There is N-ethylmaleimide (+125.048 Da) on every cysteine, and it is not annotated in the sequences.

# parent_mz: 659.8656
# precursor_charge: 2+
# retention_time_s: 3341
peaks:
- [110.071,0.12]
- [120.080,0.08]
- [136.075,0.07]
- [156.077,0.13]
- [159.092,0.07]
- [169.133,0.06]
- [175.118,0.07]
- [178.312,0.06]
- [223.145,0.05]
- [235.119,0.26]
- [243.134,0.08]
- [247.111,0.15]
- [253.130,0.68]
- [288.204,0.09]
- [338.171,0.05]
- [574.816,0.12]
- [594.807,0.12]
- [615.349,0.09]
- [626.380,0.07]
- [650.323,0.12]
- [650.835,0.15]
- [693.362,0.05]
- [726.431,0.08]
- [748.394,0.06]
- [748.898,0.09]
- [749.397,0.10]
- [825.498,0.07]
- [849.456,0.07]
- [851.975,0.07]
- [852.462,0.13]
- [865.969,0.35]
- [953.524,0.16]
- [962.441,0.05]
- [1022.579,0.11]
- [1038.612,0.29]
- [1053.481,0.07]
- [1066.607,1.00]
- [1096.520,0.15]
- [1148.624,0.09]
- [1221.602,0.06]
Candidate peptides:
1. AVWLRPETLPH	0.99
Mods: none
Chemical formula: C62H95N17O15
Error: -2.1 ppm
Matched intensity: 56%
Bond coverage: 6 of 10
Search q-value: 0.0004
Measured neutral mass: 1317.717 Da
Termini: one end was not made by the enzyme
Order taken from the database: A1-V2, W3-L4, P6-T8
Ions assigned: 110.071 is imm(H), 156.077 is y1, 159.092 is imm(W), 235.119 is y2-H2O, 253.130 is y2, 574.816 is y9(2+), 615.349 is y10-H2O(2+), 626.380 is b5, 693.362 is y6, 849.456 is y7, 953.524 is b8, 1038.612 is a9, 1066.607 is b9, 1148.624 is y9

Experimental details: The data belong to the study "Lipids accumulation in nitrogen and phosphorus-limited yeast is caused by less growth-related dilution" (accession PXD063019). Species listed for the study: Yarrowia lipolytica and Rhodotorula toruloides. Recorded for this sample: strain: IFO0880; material: cells; method: label-free data-dependent acquisition, Orbitrap Fusion Lumos. Enzyme used for proteolysis: trypsin. Precursors were fragmented using HCD.